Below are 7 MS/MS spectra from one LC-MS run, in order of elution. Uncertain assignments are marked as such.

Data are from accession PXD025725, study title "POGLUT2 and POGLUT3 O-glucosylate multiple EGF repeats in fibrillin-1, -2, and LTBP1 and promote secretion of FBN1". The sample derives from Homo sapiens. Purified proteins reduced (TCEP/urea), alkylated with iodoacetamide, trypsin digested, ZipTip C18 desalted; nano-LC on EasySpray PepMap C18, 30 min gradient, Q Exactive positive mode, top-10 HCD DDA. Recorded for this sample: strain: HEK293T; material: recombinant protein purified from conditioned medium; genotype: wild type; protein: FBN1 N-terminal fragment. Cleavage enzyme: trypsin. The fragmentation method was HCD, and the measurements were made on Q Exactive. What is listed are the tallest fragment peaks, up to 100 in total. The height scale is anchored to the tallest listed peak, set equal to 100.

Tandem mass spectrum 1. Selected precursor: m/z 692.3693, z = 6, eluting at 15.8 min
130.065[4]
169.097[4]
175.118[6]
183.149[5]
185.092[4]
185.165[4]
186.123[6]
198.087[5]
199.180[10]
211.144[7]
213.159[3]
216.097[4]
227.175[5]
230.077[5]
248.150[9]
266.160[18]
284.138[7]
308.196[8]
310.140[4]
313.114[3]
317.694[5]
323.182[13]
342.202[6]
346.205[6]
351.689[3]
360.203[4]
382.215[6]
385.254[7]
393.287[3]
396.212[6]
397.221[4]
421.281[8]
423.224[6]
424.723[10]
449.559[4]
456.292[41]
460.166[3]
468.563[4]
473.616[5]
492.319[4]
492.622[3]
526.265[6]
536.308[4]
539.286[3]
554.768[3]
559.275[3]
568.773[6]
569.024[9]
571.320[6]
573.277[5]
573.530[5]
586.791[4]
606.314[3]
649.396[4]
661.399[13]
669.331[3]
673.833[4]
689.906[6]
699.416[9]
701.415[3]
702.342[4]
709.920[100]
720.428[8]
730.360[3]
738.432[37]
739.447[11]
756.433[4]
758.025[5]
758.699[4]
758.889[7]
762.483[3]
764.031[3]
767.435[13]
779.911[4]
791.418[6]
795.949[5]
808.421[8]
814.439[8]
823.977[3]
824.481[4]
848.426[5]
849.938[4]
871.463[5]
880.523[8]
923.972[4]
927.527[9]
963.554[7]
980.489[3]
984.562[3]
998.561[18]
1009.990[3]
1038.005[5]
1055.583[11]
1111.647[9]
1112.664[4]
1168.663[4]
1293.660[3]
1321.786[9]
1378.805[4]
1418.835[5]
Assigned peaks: 175.118 y1, 385.254 y3, 456.292 y4, 571.320 y5, 699.416 y6, 814.439 y7, 927.527 y8, 998.561 y9, 266.160 b2, 791.418 b6, 396.212 b6++, 248.150 b2-H2O, 323.182 b5-NH3++, 568.773 b9-H2O++, 308.196 int(PPL), 397.221 int(PWI), 526.265 int(PWIE)
Proposed peptide: HKPWIEAEYQGIVMENDNTVLLNPPLFALDKDAPLR via the M+2 peak (confidence 65%); HKPWIEAEYQGIVMEN[Deamidated]DNTVLLNPPLFALDKDAPLR via the M+1 peak (confidence 5%); HKPWIEAEYQGIVMENDN[Deamidated]TVLLNPPLFALDKDAPLR via the M+1 peak (confidence 5%); HKPWIEAEYQGIVMENDNTVLLN[Deamidated]PPLFALDKDAPLR via the M+1 peak (confidence 5%)

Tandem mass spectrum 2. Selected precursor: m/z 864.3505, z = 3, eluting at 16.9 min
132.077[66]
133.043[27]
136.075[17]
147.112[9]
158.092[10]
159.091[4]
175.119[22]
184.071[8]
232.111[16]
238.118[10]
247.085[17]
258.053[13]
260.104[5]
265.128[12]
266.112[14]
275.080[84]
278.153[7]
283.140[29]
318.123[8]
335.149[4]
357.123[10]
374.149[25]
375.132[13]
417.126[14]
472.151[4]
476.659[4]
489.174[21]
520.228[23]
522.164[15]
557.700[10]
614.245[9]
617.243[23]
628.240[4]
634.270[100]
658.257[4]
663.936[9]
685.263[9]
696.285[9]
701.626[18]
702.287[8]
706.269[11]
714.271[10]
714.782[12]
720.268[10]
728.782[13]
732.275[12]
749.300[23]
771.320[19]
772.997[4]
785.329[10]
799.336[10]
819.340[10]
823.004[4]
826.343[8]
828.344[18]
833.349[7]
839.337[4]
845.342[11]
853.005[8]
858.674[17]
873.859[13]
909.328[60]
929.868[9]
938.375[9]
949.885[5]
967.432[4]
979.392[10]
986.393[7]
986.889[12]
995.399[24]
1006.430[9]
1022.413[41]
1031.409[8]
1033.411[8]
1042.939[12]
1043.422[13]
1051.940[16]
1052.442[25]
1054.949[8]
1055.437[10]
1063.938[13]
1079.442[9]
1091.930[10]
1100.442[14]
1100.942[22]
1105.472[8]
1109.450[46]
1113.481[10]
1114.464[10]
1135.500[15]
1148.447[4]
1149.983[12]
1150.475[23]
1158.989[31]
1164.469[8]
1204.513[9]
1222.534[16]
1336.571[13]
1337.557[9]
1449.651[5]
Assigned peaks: -
Proposed peptide: unidentified

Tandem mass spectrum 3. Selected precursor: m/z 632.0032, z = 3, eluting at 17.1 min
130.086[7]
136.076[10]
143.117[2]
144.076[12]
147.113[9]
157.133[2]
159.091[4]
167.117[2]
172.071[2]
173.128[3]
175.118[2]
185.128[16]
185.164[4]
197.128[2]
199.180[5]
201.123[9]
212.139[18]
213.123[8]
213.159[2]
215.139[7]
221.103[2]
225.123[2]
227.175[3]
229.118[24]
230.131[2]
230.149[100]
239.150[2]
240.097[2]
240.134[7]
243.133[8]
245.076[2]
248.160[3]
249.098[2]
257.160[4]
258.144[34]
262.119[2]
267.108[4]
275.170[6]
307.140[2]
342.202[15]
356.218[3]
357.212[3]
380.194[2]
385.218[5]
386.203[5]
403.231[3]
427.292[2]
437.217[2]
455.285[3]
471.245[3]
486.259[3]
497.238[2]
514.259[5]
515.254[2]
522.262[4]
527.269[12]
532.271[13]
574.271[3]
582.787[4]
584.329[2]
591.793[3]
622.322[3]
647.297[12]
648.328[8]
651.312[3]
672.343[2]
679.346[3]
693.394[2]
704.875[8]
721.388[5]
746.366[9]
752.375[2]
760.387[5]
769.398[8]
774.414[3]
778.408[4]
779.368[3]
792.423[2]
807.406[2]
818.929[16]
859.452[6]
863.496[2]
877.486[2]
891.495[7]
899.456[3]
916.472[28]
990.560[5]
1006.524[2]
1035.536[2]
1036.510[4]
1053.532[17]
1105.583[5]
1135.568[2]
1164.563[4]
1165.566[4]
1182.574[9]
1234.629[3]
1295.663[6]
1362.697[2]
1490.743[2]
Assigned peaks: 147.113 y1, 275.170 y2, 403.231 y3, 532.271 y4, 647.297 y5, 746.366 y6, 859.452 y7, 916.472 y8, 1053.532 y9, 527.269 y9++, 1182.574 y10, 591.793 y10++, 1295.663 y11, 648.328 y11++, 704.875 y12++, 769.398 y13++, 818.929 y14++, 258.144 b2, 357.212 b3, 486.259 b4, 1035.536 b9, 130.086 y1-NH3, 257.160 y2-H2O, 385.218 y3-H2O, 386.203 y3-NH3, 514.259 y4-H2O, 1036.510 y9-NH3, 1164.563 y10-H2O, 582.787 y10-H2O++, 760.387 y13-H2O++, 240.134 b2-H2O, 230.149 a2, 185.164 int(LV-CO), 199.180 int(II-CO), 201.123 int(VE-CO), 213.159 int(LV), 215.139 int(EI-CO), 225.123 int(EI-H2O), 227.175 int(II), 229.118 int(VE), 243.133 int(EI), 245.076 int(DE), 249.098 int(EH-H2O), 267.108 int(EH), 342.202 int(LVE), 356.218 int(EII), 380.194 int(IEH), 437.217 int(IEHG), 455.285 int(LVEI), 1165.566 y10-H2O M+1
Proposed peptide: [Carbamidomethyl]-SLVEIIEHGLVDEQQK (confidence 70%)

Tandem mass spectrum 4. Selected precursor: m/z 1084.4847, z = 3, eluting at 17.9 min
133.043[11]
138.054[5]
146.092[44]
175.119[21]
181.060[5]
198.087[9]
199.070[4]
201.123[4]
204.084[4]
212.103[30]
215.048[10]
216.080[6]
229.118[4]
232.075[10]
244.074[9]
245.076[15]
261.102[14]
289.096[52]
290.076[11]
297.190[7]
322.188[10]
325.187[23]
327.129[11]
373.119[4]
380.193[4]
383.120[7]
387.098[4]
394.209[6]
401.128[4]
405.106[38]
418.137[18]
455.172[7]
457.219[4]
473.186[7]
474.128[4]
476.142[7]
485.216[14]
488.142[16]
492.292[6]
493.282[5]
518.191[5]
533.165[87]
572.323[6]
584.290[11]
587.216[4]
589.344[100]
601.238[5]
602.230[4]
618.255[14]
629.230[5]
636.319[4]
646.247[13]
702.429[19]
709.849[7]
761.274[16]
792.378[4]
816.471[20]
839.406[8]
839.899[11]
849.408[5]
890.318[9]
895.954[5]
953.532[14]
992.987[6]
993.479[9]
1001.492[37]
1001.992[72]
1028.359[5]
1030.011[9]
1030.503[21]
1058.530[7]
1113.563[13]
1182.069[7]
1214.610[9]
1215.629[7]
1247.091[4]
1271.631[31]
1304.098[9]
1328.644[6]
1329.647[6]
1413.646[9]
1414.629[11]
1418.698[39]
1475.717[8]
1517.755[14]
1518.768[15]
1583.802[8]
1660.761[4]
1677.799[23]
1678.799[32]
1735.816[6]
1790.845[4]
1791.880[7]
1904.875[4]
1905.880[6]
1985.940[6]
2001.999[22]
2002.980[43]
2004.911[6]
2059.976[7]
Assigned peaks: 175.119 y1, 322.188 y2, 492.292 y4, 589.344 y5, 702.429 y6, 816.471 y7, 953.532 y8, 1113.563 y9, 1214.610 y10, 1271.631 y11, 636.319 y11++, 1418.698 y12, 709.849 y12++, 1517.755 y13, 1677.799 y14, 839.406 y14++, 1001.492 y17++, 289.096 b2, 418.137 b3, 533.165 b4, 646.247 b5, 761.274 b6, 890.318 b7, 572.323 y5-NH3, 1660.761 y14-NH3, 992.987 y17-NH3++, 261.102 a2, 618.255 a5, 201.123 int(SL), 212.103 int(PN), 229.118 int(DI), 245.076 int(ED), 325.187 int(LPN), 387.098 int(C[Carbamidomethyl]ED-H2O), 405.106 int(C[Carbamidomethyl]ED), 473.186 int(EDID), 485.216 int(PNIC[Carbamidomethyl]), 518.191 int(C[Carbamidomethyl]EDI), 133.043 immonium C(cam), 1001.992 y17++ M+1, 1518.768 y13 M+1, 1678.799 y14 M+1
Proposed peptide: [Carbamidomethyl]-AC[Carbamidomethyl]EDIDEC[Carbamidomethyl]SLPNIC[Carbamidomethyl]VFGTC[Carbamidomethyl]HNLPGLFR (confidence 75%)

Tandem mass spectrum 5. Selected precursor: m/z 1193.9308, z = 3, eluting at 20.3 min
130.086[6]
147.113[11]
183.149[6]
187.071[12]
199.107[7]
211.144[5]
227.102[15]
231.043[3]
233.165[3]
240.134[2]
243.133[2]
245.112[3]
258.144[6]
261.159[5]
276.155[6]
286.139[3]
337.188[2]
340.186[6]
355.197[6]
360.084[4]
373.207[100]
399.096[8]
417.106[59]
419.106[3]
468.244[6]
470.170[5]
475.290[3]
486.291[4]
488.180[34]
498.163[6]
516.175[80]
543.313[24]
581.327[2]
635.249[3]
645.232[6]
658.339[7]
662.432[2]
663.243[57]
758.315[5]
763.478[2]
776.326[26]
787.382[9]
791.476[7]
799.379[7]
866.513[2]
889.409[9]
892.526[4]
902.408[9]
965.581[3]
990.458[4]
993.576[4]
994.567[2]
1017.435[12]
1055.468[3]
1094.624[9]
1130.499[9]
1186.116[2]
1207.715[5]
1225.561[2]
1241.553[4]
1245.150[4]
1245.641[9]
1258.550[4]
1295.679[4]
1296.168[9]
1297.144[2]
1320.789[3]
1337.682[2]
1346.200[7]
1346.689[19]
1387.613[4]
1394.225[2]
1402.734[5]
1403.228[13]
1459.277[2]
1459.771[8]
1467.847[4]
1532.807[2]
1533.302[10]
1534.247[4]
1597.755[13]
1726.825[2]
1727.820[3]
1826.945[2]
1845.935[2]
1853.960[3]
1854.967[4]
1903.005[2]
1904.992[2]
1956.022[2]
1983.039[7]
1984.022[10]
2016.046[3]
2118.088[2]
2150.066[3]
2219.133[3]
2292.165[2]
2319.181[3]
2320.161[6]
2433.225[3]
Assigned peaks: 147.113 y1, 276.155 y2, 373.207 y3, 486.291 y4, 543.313 y5, 658.339 y6, 787.382 y7, 902.408 y8, 1017.435 y9, 1387.613 y12, 1597.755 y14, 799.379 y14++, 1245.150 y22++, 1402.734 y25++, 1459.277 y26++, 1532.807 y27++, 231.043 b2, 360.084 b3, 417.106 b4, 516.175 b5, 663.243 b6, 776.326 b7, 889.409 b8, 990.458 b9, 130.086 y1-NH3, 258.144 y2-H2O, 355.197 y3-H2O, 1241.553 y11-NH3, 1337.682 y24-NH3++, 1394.225 y25-NH3++, 399.096 b4-H2O, 498.163 b5-H2O, 645.232 b6-H2O, 758.315 b7-H2O, 2433.225 b22-NH3, 488.180 a5, 635.249 a6, 183.149 int(PL-CO), 187.071 int(EG), 199.107 int(TP), 211.144 int(PL), 227.102 int(EP), 233.165 int(FL-CO), 243.133 int(LE), 261.159 int(FL), 286.139 int(EGV), 340.186 int(EPL), 468.244 int(PLEQ), 475.290 int(FLLT), 581.327 int(PLEQL), 662.432 int(PRPVIV), 1245.641 y22++ M+1, 1403.228 y25++ M+1
Proposed peptide: C[Pyro-carbamidomethyl]SEGVFLLTTTPRPVIVEPLEQLDDEDGLPEK (confidence 75%)

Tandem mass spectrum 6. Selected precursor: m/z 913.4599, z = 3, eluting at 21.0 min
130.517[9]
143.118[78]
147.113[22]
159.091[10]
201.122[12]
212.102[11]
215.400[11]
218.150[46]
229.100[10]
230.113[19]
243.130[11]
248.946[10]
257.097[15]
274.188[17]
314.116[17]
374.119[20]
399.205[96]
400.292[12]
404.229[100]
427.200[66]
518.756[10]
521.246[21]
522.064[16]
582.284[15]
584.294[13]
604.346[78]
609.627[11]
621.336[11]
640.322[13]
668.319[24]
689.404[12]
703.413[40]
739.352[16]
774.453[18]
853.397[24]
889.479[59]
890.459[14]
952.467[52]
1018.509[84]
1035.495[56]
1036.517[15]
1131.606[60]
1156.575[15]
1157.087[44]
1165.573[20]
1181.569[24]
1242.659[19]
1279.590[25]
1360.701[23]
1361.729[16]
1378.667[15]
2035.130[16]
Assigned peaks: 147.113 y1, 218.150 y2, 404.229 y3, 604.346 y5, 703.413 y6, 774.453 y7, 889.479 y8, 1018.509 y9, 1131.606 y10, 1360.701 y12, 1156.575 y21++, 257.097 b2, 314.116 b3, 427.200 b4, 739.352 b7, 1279.590 b12, 1378.667 b13, 201.122 y2-NH3, 621.336 y11-H2O++, 229.100 a2, 399.205 a4, 212.102 int(PN), 230.113 int(TQ), 521.246 int(PNTAH), 668.319 int(PNTAHF), 159.091 immonium W
Proposed peptide: C[Pyro-carbamidomethyl]LGIPNTAHFANVTQIEDAVSLWAK (confidence 75%)

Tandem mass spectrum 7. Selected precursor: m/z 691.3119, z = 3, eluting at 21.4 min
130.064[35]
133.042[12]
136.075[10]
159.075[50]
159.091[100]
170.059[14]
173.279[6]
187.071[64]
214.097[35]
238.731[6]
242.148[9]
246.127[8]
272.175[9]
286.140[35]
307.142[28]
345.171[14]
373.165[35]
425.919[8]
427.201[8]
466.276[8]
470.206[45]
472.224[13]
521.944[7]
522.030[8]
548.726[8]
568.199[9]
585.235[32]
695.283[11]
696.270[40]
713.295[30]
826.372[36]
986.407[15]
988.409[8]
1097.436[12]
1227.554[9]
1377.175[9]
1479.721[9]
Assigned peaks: 307.142 y2, 470.206 y3, 585.235 y4, 713.295 y5, 826.372 y6, 986.407 y7, 1227.554 y9, 187.071 b2, 286.140 b3, 472.224 b4, 568.199 y4-NH3, 695.283 y5-H2O, 696.270 y5-NH3, 1097.436 y8-NH3, 548.726 y8-H2O++, 159.075 a2, 242.148 int(LQ), 345.171 int(WW-CO), 373.165 int(WW), 133.042 immonium C(cam), 136.075 immonium Y, 159.091 immonium W
Proposed peptide: DAVWWWLQC[Carbamidomethyl]IQDYC[Carbamidomethyl]K via the M+1 peak (confidence 99%)